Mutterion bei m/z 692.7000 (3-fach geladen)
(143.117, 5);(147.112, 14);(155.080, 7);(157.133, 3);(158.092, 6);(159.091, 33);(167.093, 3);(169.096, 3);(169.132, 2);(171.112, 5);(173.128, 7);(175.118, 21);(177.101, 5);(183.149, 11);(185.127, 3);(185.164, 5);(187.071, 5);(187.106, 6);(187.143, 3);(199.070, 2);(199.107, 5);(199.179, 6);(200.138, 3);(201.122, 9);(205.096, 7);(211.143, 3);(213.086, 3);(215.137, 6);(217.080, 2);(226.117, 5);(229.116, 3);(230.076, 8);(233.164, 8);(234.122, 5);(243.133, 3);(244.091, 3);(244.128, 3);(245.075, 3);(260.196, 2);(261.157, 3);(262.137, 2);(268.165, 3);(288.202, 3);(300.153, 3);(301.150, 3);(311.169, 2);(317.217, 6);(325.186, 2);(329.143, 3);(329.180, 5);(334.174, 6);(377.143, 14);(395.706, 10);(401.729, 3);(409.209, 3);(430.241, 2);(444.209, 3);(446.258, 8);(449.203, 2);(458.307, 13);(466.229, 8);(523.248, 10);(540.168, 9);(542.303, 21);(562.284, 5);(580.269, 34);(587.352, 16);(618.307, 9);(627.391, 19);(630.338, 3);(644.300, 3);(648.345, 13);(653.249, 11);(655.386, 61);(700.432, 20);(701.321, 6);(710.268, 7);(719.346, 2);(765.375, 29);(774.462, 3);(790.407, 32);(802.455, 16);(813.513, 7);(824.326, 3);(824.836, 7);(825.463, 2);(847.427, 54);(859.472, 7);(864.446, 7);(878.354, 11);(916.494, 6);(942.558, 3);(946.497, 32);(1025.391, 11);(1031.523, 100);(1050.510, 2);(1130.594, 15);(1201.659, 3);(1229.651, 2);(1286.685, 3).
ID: (cam)-RLTNIFGGDVVGPLGGGFDK
Conf.: 60%
Also possible: anything else, 40%
Ions assigned: 143.117 (int. LG-CO), 147.112 (y1), 155.080 (int. GP), 171.112 (int. LG), 177.101 (int. FG-CO), 183.149 (int. PL-CO), 187.143 (int. LT-CO), 205.096 (int. FG), 211.143 (int. PL), 215.137 (int. LT), 230.076 (int. GGD), 233.164 (int. IF-CO), 244.128 (y2-H2O), 261.157 (int. IF), 262.137 (y2), 268.165 (int. GPL), 311.169 (int. LTN-H2O), 325.186 (int. GPLG), 329.143 (int. GGDV), 329.180 (int. LTN), 377.143 (int. FGGD), 395.706 (y8 2+), 401.729 (b6 2+), 409.209 (y3), 430.241 (b7 2+), 449.203 (y4-NH3), 466.229 (y4), 523.248 (y5), 542.303 (b4), 580.269 (y6), 627.391 (a5), 655.386 (b5), 774.462 (a6), 790.407 (y8), 802.455 (b6), 847.427 (y9), 859.472 (b7), 916.494 (b8), 946.497 (y10), 1031.523 (b9), 1130.594 (b10), 1201.659 (a11), 1229.651 (b11), 1286.685 (b12)

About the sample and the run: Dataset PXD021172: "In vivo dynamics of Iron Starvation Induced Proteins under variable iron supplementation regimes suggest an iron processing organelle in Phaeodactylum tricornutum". Sample from Phaeodactylum tricornutum. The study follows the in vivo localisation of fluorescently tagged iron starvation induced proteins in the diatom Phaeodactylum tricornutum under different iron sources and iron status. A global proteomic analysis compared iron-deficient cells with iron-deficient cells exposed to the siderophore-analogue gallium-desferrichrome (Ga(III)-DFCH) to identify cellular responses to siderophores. Recorded for this sample: material: cells. The sample was digested using trypsin. Instrument: Q Exactive Plus.